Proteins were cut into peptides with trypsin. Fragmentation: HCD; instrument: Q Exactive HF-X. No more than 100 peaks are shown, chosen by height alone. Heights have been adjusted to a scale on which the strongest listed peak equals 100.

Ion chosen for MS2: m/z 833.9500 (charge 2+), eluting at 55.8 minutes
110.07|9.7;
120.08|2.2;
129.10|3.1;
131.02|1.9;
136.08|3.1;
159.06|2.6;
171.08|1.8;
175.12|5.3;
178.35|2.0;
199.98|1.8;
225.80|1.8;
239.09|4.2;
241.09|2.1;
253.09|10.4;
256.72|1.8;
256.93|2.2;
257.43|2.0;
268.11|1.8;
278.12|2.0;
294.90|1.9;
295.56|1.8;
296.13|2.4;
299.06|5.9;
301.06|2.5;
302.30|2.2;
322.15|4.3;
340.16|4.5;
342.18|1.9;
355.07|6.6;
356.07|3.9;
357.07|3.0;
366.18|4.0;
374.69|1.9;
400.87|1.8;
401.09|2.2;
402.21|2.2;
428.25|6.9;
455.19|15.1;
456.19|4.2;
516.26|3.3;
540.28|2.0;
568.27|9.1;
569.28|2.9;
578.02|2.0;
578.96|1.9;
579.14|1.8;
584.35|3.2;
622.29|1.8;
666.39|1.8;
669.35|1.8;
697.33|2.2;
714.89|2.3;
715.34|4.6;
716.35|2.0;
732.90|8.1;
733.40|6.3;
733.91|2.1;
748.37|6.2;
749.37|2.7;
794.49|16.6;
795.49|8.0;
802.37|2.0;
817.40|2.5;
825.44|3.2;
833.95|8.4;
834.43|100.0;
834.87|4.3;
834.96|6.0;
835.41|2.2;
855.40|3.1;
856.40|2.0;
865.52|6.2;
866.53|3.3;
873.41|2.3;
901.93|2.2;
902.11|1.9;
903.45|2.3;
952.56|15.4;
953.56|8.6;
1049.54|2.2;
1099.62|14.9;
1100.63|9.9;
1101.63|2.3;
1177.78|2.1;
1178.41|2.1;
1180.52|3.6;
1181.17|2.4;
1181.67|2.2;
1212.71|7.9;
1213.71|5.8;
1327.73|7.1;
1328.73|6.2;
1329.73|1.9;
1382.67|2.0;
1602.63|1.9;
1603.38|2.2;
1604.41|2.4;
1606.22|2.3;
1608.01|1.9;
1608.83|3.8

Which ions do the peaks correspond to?
- 428.25: y4
- 584.35: y5
- 794.49: y7
- 865.52: y8
- 952.56: y9
- 1099.62: y10
- 1212.71: y11
- 1327.73: y12
- 732.90: y13 2+
- 340.16: b3
- 455.19: b4
- 568.27: b5
- 715.34: b6
- 802.37: b7
- 873.41: b8
- 129.10: y1-H2O
- 322.15: b3-H2O
- 697.33: b6-H2O
- 855.40: b8-H2O
- 540.28: a5
- 825.44: precursor-NH3 2+
- 833.95: precursor 2+
- 253.09: internal HD
- 366.18: internal HDL
- 110.07: H immonium
- 120.08: F immonium
- 456.19: b4 M+1
- 569.28: b5 M+1
- 733.40: y13 2+ M+1
- 733.91: y13 2+ M+2
- 795.49: y7 M+1
- 856.40: b8-H2O M+1
- 866.53: y8 M+1
- 953.56: y9 M+1
- 1100.63: y10 M+1
- 1101.63: y10 M+2
- 1213.71: y11 M+1
- 1328.73: y12 M+1
- 1329.73: y12 M+2

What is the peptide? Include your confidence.
TTHDLFSAPIRPPSK
Reliability: 99%

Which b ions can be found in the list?
b3, b4, b5, b6, b7 and b8.